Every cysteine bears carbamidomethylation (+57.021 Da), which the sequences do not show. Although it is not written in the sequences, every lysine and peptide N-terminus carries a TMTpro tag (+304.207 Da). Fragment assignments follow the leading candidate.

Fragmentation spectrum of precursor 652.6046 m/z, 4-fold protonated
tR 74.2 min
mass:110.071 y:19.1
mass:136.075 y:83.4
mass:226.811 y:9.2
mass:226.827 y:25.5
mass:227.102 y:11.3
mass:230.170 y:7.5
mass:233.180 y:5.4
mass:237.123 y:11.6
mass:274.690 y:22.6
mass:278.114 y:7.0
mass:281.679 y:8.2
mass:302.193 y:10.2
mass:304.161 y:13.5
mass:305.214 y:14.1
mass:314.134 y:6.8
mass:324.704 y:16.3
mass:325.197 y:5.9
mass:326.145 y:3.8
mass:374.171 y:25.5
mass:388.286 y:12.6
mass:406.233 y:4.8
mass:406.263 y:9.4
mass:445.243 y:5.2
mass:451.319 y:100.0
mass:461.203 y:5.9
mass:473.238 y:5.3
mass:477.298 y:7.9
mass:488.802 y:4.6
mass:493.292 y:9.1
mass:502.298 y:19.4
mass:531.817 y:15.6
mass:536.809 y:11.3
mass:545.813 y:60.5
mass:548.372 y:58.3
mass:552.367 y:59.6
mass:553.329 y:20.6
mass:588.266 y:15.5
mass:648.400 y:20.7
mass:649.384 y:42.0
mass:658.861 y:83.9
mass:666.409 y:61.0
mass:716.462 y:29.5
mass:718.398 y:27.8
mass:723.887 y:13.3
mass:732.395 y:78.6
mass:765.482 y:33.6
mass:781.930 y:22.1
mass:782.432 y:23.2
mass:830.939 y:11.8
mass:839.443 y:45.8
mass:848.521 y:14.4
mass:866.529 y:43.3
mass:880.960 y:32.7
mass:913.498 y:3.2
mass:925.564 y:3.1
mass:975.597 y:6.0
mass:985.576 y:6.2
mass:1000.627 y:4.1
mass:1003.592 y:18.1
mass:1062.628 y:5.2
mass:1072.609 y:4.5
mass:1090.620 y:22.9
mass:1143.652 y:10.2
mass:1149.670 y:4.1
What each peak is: {"imm H": 110.07, "imm Y": 136.08, "internal-PE": 227.10, "internal-YN": 278.11, "intact tag": 305.21, "internal-SPE": 314.13, "y3-18^2": 324.70, "y3-17^2": 325.20, "internal-THS": 326.15, "internal-PEF": 374.17, "y4-18^2": 406.23, "b1": 406.26, "y1": 451.32, "internal-SPEF": 461.20, "internal-PEFV": 473.24, "b6-18^2": 493.29, "b6^2": 502.30, "b7-18^2": 536.81, "b7^2": 545.81, "y2": 552.37, "b2": 553.33, "internal-PEFVD": 588.27, "y3-18": 648.40, "y3-17": 649.38, "b9^2": 658.86, "y3": 666.41, "b10^2": 732.40, "b4": 765.48, "b11^2": 781.93, "b11^2+i": 782.43, "b12^2": 839.44, "b5-18": 848.52, "b5": 866.53, "b13-18^2": 880.96, "y5-17": 913.50, "a6": 975.60, "b6-18": 985.58, "b6": 1003.59, "a7": 1062.63, "b7-18": 1072.61, "b7": 1090.62}
Assignment: TFVLTHSPEFVDTYNTK
Conf.: 99%
Could also be: -
Monoisotopic mass: 2606.3877 Da
Error: +0.6 ppm
Cleavages seen: 13 of 16
Species: Bdellovibrio bacteriovorus

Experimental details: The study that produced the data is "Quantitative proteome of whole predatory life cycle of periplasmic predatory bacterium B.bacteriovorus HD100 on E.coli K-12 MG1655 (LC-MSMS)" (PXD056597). This sample is of Bdellovibrio bacteriovorus HD100 origin. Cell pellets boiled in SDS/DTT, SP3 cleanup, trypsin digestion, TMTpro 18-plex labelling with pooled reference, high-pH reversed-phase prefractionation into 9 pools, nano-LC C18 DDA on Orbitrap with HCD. Sample conditions: strain: HD100 and K-12 MG1655; material: cell pellet; genotype: wild type; medium: Ca/HEPES buffer. The protease here was trypsin. MS instrument: Orbitrap Fusion Lumos.